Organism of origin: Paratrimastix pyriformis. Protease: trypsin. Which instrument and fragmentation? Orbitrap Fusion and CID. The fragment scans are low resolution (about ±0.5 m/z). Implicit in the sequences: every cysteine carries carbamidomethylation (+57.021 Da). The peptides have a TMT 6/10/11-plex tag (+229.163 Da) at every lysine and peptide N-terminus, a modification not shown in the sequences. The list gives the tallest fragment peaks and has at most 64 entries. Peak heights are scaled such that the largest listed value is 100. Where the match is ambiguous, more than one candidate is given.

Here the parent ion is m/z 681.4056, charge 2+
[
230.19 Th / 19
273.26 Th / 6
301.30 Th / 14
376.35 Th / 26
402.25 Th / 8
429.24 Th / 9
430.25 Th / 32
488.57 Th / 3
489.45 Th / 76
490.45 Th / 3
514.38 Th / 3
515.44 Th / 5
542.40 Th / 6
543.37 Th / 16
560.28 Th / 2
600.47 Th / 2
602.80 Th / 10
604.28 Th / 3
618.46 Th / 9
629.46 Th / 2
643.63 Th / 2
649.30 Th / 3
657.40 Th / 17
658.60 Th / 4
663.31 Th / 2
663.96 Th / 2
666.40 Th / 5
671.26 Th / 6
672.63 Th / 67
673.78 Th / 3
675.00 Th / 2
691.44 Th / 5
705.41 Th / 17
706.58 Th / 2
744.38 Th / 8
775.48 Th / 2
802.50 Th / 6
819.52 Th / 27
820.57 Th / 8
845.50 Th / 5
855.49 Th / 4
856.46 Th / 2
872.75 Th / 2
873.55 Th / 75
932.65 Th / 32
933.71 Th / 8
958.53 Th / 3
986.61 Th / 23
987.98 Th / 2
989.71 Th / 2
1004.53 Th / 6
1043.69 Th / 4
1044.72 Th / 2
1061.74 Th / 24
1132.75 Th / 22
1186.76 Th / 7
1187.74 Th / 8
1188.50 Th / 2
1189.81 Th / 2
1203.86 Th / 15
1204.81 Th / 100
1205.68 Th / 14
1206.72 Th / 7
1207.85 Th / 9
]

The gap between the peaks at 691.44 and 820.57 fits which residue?
Gap 129.13: glutamate (E), residue mass 129.04.

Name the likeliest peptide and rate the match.
1) AQIESDLK (prob. 0.99)

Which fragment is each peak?
273.26: a1
301.30: b1
376.35: y1
429.24: b2
489.45: y2
490.45: y2 M+1
514.38: a3
542.40: b3
672.63: precursor-H2O++
691.44: y4
802.50: y5-H2O
820.57: y5
845.50: a6
855.49: b6-H2O
873.55: b6
958.53: a7
986.61: b7
1043.69: y7-H2O
1061.74: y7